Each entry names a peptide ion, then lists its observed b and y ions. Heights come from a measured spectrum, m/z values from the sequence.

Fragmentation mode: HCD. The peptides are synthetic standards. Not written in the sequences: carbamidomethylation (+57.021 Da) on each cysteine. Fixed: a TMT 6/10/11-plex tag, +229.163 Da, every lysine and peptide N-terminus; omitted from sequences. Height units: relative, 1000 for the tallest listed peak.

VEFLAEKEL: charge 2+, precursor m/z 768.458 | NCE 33
329.239  850 b(1)
458.281  780 b(2)
604.342  30 y(8)++
605.350  500 b(3)
618.402  470 y(3)
638.389  520 b(7)++
702.911  1000 b(8)++
718.434  470 b(4)
747.445  310 y(4)
789.471  310 b(5)
818.482  550 y(5)
918.513  280 b(6)
931.566  250 y(6)
1078.635  310 y(7)
1207.677  460 y(8)

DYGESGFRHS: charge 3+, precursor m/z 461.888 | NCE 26
106.050  80 y(1)
243.109  40 y(2)
273.643  20 y(4)++
302.154  130 y(5)++
345.197  170 b(1)
345.670  500 y(6)++
399.210  80 y(3)
410.191  20 y(7)++
438.702  30 y(8)++
508.260  290 b(2)
520.233  50 y(9)++
546.278  170 y(4)
565.282  1000 b(3)
571.277  310 b(8)++
603.300  540 y(5)
639.807  170 b(9)++
690.332  680 y(6)
694.325  860 b(4)
781.357  70 b(5)
819.374  50 y(7)
838.378  80 b(6)
876.396  40 y(8)
985.446  10 b(7)

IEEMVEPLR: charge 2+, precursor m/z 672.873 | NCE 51
175.119  790 y(1)
288.203  40 y(2)
343.254  270 b(1)
385.256  320 y(3)
472.297  500 b(2)
514.298  20 y(4)
601.339  1000 b(3)
732.380  340 b(4)
744.407  30 y(6)
831.448  50 b(5)
873.450  20 y(7)
960.491  20 b(6)

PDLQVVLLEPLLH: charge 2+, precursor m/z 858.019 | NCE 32
156.077  1000 y(1)
269.161  400 y(2)
382.245  20 y(3)
442.250  210 b(2)
479.298  390 y(4)
555.334  90 b(3)
608.340  30 y(5)
683.393  200 b(4)
721.424  10 y(6)
782.461  290 b(5)
834.508  20 y(7)
881.529  410 b(6)
994.613  300 b(7)
1107.698  180 b(8)
1236.740  280 b(9)
1446.877  30 b(11)

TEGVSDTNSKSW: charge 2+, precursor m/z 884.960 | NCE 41
331.218  460 b(1)
460.260  690 b(2)
517.282  790 b(3)
616.350  450 b(4)
649.387  250 y(3)
703.382  260 b(5)
736.419  260 y(4)
739.399  120 b(10)++
782.915  40 b(11)++
818.409  1000 b(6)
850.462  180 y(5)
919.457  160 b(7)
951.510  420 y(6)
1033.500  230 b(8)
1066.537  110 y(7)
1120.532  150 b(9)
1153.569  230 y(8)
1252.637  60 y(9)
1309.659  110 y(10)
1438.701  80 y(11)

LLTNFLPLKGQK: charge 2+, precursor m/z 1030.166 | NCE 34
343.254  470 b(1)
376.276  200 y(1)
456.338  470 b(2)
504.334  70 y(2)
557.386  240 b(3)
561.356  290 y(3)
564.879  300 y(6)++
621.421  60 y(7)++
671.429  280 b(4)
694.955  50 y(8)++
749.992  110 b(9)++
751.977  70 y(9)++
778.502  30 b(10)++
802.500  110 y(10)++
818.497  560 b(5)
842.532  110 b(11)++
859.042  180 y(11)++
918.614  170 y(4)
931.581  760 b(6)
1031.698  50 y(5)
1128.750  1000 y(6)
1141.718  40 b(8)
1241.835  180 y(7)
1388.903  60 y(8)
1498.976  50 b(9)
1502.946  80 y(9)
1603.994  100 y(10)
1684.056  30 b(11)
1717.078  50 y(11)

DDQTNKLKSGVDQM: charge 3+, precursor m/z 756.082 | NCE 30
150.058  48 y(1)
278.117  95 y(2)
345.197  524 b(1)
460.224  1000 b(2)
580.819  286 b(6)++
588.283  95 b(3)
637.361  191 b(7)++
689.330  95 b(4)
732.436  95 y(9)++
789.458  48 y(10)++
803.373  48 b(5)
815.990  143 b(8)++
839.982  48 y(11)++
859.506  95 b(9)++
888.017  48 b(10)++
904.011  238 y(12)++
961.524  143 y(13)++
993.524  95 y(7)
995.065  95 b(12)++

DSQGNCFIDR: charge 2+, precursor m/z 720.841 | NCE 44
175.119  1000 y(1)
290.146  80 y(2)
345.197  380 b(1)
403.230  50 y(3)
432.229  160 b(2)
550.298  50 y(4)
560.288  190 b(3)
617.309  170 b(4)
710.329  40 y(5)
731.352  210 b(5)
881.393  30 y(7)
891.383  80 b(6)
1096.484  70 y(9)

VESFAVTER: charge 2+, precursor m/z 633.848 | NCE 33
175.119  1000 y(1)
304.162  80 y(2)
329.239  360 b(1)
405.209  80 y(3)
458.281  310 b(2)
504.278  40 y(4)
545.313  160 b(3)
575.315  80 y(5)
692.382  310 b(4)
722.383  70 y(6)
763.419  750 b(5)
809.415  260 y(7)
862.487  450 b(6)
938.458  330 y(8)
963.535  90 b(7)
1092.578  140 b(8)

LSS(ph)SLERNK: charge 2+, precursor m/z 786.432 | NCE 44
343.254  1000 b(1)
376.276  900 y(1)
430.286  420 b(2)
488.293  80 y(6)++
490.319  550 y(2)
646.420  330 y(3)
888.546  70 y(5)
975.578  120 y(6)